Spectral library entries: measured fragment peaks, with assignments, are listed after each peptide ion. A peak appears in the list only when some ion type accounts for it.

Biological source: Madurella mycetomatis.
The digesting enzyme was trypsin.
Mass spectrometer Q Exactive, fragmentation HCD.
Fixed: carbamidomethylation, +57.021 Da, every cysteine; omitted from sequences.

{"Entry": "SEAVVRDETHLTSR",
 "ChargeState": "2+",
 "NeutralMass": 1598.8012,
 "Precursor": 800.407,
 "ms2": [
  {"mz": 158.092, "int": 13, "ann": "y_1-NH3"},
  {"mz": 175.119, "int": 38, "ann": "y_1"},
  {"mz": 189.087, "int": 27, "ann": "a_2"},
  {"mz": 217.082, "int": 72, "ann": "b_2"},
  {"mz": 245.124, "int": 11, "ann": "y_2-NH3"},
  {"mz": 262.151, "int": 14, "ann": "y_2"},
  {"mz": 288.119, "int": 100, "ann": "b_3"},
  {"mz": 346.171, "int": 12, "ann": "y_3-NH3"},
  {"mz": 359.193, "int": 15, "ann": "a_4"},
  {"mz": 363.198, "int": 19, "ann": "y_3"},
  {"mz": 387.187, "int": 30, "ann": "b_4"},
  {"mz": 476.281, "int": 18, "ann": "y_4"},
  {"mz": 553.764, "int": 12, "ann": "b_10-H2O²⁺"},
  {"mz": 562.771, "int": 35, "ann": "b_10²⁺"},
  {"mz": 613.345, "int": 18, "ann": "y_5"},
  {"mz": 642.357, "int": 14, "ann": "b_6"},
  {"mz": 660.832, "int": 9, "ann": "b_12-H2O²⁺"},
  {"mz": 669.834, "int": 10, "ann": "b_12²⁺"},
  {"mz": 683.862, "int": 14, "ann": "y_12-NH3²⁺"},
  {"mz": 684.361, "int": 14, "ann": "y_12-NH3²⁺+i"},
  {"mz": 692.370, "int": 73, "ann": "y_12²⁺"},
  {"mz": 714.390, "int": 33, "ann": "y_6"},
  {"mz": 757.383, "int": 34, "ann": "b_7"},
  {"mz": 791.402, "int": 42, "ann": "parent-H2O²⁺"},
  {"mz": 791.901, "int": 70, "ann": "parent-NH3²⁺"},
  {"mz": 825.417, "int": 15, "ann": "y_7-H2O"},
  {"mz": 843.434, "int": 45, "ann": "y_7"},
  {"mz": 858.427, "int": 18, "ann": "a_8"},
  {"mz": 886.428, "int": 27, "ann": "b_8"},
  {"mz": 958.459, "int": 47, "ann": "y_8"},
  {"mz": 969.464, "int": 17, "ann": "b_9-H2O"},
  {"mz": 987.477, "int": 51, "ann": "b_9"},
  {"mz": 1097.536, "int": 48, "ann": "y_9-NH3"},
  {"mz": 1124.529, "int": 28, "ann": "b_10"},
  {"mz": 1196.605, "int": 41, "ann": "y_10-NH3"},
  {"mz": 1237.618, "int": 12, "ann": "b_11"},
  {"mz": 1295.674, "int": 11, "ann": "y_11-NH3"}
]}
Certainty: 0.99

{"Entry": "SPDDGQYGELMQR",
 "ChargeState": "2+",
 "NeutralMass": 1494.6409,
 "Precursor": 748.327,
 "ms2": [
  {"mz": 157.097, "int": 29, "ann": "a_2"},
  {"mz": 158.093, "int": 6, "ann": "y_1-NH3"},
  {"mz": 175.119, "int": 26, "ann": "y_1"},
  {"mz": 185.092, "int": 23, "ann": "b_2"},
  {"mz": 213.087, "int": 22, "ann": "int(PD)"},
  {"mz": 300.119, "int": 23, "ann": "b_3"},
  {"mz": 328.114, "int": 29, "ann": "int(PDD)"},
  {"mz": 415.147, "int": 16, "ann": "b_4"},
  {"mz": 434.219, "int": 18, "ann": "y_3"},
  {"mz": 547.301, "int": 37, "ann": "y_4"},
  {"mz": 676.337, "int": 10, "ann": "y_5"},
  {"mz": 733.366, "int": 68, "ann": "y_6"},
  {"mz": 896.430, "int": 100, "ann": "y_7"},
  {"mz": 1007.464, "int": 18, "ann": "y_8-NH3"},
  {"mz": 1024.494, "int": 14, "ann": "y_8"},
  {"mz": 1064.483, "int": 14, "ann": "y_9-NH3"},
  {"mz": 1081.499, "int": 53, "ann": "y_9"},
  {"mz": 1196.534, "int": 27, "ann": "y_10"},
  {"mz": 1311.573, "int": 24, "ann": "y_11"}
]}
Certainty: 0.99

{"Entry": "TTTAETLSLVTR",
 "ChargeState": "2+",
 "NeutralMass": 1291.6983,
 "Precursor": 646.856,
 "ms2": [
  {"mz": 158.092, "int": 24, "ann": "y_1-NH3"},
  {"mz": 175.106, "int": 20, "ann": "a_2"},
  {"mz": 175.120, "int": 81, "ann": "y_1"},
  {"mz": 185.092, "int": 77, "ann": "b_2-H2O"},
  {"mz": 203.103, "int": 42, "ann": "b_2"},
  {"mz": 259.140, "int": 22, "ann": "y_2-NH3"},
  {"mz": 286.140, "int": 42, "ann": "b_3-H2O"},
  {"mz": 357.179, "int": 23, "ann": "b_4-H2O"},
  {"mz": 575.355, "int": 67, "ann": "y_5"},
  {"mz": 688.435, "int": 42, "ann": "y_6"},
  {"mz": 789.481, "int": 100, "ann": "y_7"},
  {"mz": 900.512, "int": 17, "ann": "y_8-H2O"},
  {"mz": 918.532, "int": 91, "ann": "y_8"},
  {"mz": 989.558, "int": 64, "ann": "y_9"},
  {"mz": 1072.587, "int": 20, "ann": "y_10-H2O"},
  {"mz": 1090.616, "int": 57, "ann": "y_10"}
]}
Certainty: 0.99